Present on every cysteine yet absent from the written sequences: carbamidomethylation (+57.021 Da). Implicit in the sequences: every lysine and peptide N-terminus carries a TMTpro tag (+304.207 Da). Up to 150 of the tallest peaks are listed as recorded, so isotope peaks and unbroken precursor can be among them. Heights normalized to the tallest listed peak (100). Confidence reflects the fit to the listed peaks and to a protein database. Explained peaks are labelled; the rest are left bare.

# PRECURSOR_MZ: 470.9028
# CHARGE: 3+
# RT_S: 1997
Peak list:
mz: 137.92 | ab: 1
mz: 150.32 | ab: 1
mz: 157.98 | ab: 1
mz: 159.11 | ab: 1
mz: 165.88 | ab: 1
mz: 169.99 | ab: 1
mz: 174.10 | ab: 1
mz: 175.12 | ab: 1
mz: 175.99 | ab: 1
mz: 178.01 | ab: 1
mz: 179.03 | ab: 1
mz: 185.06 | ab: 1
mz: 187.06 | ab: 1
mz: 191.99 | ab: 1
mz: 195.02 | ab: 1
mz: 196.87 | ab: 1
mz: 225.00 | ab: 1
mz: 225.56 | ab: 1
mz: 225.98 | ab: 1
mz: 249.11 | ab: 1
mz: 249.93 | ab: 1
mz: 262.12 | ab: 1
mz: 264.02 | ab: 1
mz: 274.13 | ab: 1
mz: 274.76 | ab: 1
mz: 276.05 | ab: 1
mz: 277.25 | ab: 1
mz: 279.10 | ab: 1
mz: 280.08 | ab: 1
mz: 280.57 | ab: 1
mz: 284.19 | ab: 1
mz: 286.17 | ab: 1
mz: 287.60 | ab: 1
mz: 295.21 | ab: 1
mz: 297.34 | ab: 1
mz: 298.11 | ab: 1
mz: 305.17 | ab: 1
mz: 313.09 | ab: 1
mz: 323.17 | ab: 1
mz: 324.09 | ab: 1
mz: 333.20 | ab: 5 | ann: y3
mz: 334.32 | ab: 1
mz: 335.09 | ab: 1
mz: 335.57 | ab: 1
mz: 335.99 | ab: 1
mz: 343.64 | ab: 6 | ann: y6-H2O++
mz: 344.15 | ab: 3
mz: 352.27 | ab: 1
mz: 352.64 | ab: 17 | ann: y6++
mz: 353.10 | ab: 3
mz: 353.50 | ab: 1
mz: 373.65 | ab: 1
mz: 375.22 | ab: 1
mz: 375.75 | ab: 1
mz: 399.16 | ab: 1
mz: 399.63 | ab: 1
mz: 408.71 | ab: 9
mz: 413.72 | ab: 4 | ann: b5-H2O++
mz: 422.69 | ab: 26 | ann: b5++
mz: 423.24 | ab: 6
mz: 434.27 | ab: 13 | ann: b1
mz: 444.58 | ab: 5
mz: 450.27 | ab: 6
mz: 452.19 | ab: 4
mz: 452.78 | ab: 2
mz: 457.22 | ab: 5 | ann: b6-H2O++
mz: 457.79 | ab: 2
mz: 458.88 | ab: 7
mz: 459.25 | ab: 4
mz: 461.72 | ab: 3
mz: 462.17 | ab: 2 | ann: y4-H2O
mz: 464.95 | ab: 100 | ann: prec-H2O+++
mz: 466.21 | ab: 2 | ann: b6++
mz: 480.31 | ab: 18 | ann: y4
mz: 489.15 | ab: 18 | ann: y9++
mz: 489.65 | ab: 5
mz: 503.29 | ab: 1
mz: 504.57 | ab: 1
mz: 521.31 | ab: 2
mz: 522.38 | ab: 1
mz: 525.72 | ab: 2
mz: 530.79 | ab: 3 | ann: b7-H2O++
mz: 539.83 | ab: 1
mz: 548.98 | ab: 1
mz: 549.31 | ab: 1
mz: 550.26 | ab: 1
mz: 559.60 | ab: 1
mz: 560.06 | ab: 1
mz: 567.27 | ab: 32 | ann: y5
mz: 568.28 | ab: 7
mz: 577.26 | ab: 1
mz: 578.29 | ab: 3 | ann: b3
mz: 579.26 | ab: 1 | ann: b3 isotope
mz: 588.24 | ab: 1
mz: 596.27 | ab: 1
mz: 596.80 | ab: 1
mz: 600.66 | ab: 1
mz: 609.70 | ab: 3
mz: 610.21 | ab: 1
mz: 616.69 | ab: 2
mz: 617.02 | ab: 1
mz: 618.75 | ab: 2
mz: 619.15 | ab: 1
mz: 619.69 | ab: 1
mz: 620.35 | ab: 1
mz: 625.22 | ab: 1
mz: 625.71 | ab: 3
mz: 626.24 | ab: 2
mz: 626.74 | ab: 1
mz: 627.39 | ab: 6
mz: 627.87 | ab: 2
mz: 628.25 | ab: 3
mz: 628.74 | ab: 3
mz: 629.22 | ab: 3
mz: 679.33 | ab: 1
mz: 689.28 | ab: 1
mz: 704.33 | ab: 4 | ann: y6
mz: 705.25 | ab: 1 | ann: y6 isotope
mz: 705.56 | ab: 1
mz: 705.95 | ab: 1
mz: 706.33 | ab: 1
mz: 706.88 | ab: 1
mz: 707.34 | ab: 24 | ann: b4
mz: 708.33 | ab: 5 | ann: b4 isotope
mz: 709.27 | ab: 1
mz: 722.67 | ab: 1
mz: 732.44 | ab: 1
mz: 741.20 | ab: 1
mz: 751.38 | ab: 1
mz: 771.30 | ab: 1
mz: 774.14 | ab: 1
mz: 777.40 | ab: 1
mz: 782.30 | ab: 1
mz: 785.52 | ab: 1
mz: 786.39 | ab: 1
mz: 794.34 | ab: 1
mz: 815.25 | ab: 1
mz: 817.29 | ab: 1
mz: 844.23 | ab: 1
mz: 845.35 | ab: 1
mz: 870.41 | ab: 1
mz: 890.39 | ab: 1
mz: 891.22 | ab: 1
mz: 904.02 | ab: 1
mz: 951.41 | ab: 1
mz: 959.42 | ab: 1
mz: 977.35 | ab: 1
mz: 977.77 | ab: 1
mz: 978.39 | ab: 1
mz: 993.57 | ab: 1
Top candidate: ESGEHSFGTR
Match confidence: almost certain
Formula: C53[13C]7H92N16[15N]2O21 | Theoretical neutral mass: 1409.6860 Da | Mass error: +0.4 ppm | From protein: Beta-glucosidase (KY5_2472c, A0A291Q6S7) | Location: 459-468 | Taxon: Streptomyces formicae | Measured neutral mass: 1409.687 Da

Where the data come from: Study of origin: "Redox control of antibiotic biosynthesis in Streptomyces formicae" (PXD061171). In terms of species, the sample is from Streptomyces formicae. Conditions of this sample: material: whole-cell biomass; medium: SFM agar; time: 5 days growth. The peptides result from digestion with trypsin. Peptides were fragmented with CID and the spectra were recorded on Orbitrap Eclipse. The fragment scans are low resolution (about ±0.5 m/z).